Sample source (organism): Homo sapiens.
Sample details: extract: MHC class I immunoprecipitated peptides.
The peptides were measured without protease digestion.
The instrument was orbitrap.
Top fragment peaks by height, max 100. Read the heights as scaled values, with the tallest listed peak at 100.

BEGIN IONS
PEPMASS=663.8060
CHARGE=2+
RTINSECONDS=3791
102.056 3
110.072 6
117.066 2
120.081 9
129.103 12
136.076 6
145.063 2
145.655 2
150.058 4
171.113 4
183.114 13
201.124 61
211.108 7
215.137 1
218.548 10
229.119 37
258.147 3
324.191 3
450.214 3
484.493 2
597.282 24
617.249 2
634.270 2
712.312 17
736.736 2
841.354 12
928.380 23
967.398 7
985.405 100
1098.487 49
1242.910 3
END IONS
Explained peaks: 150.058 y1 +M, 450.214 y4 +RGS, 597.282 y5 +F, 712.312 y6 +D, 841.354 y7 +E, 928.380 y8 +S, 985.405 y9 +G, 1098.487 y10 +I, 229.119 b2 +EV, 967.398 y9-H2O, 211.108 b2-H2O, 324.191 b3-H2O, 102.056 a1, 201.124 a2, 117.066 GS-CO internal, 145.063 GS internal, 171.113 IG internal, 258.147 IGS internal, 120.081 F immonium
ID: EVIGSEDFRGSM
Assignment confidence: firm
Mods: none | Chemical formula: C55H87N15O21S | Calculated monoisotopic mass: 1325.5922 Da | Error: +4.0 ppm | Measured neutral mass: 1325.597 Da